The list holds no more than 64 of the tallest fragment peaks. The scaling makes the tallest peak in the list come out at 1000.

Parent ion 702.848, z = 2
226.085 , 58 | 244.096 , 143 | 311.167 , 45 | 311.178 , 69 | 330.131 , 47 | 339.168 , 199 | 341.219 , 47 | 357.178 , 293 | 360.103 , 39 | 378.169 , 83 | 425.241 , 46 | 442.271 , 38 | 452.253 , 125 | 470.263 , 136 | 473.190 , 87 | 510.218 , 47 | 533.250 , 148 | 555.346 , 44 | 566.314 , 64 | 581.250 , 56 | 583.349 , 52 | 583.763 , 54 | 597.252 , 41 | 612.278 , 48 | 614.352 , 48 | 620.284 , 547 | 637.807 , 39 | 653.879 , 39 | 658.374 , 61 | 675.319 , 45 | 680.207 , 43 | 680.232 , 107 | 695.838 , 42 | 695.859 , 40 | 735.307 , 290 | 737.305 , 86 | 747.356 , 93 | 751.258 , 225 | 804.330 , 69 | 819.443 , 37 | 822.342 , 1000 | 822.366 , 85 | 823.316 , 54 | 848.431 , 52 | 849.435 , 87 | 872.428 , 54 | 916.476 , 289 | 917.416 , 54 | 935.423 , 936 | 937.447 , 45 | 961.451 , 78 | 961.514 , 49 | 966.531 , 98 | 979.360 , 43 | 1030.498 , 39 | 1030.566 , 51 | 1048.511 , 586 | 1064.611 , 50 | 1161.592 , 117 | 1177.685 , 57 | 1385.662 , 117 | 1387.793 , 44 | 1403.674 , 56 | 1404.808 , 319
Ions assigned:
* 822.34 = y7
* 935.42 = y8
* 1048.51 = y9
* 620.28 = y5
* 357.18 = b3
* 735.31 = y6
* 339.17 = b3-H2O
* 533.25 = y4
* 244.10 = b2
* 470.26 = b4
* 452.25 = b4-H2O
* 1161.59 = y10
* 804.33 = y7-H2O
* 566.31 = b5-NH3
* 226.09 = b2-H2O
* 917.42 = y8-H2O
* 872.43 = b8
* 583.35 = b5
* 341.22 = int NLL
* 1030.50 = y9-H2O
Best match: ENLLLSDSPSC[Propionamide]R - 99%
Theoretical neutral mass: 1403.6715 Da
Protein match: Rho-associated protein kinase 2 (ROCK2, O75116)
Species: Homo sapiens
Observed mass: 1403.681 Da

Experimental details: Source organism: Homo sapiens. The sample: material: cerebral cortex; clinical group: Alzheimer disease; extract: sarkosyl-insoluble fraction. Proteins were digested with trypsin. Instrument used: timsTOF Pro.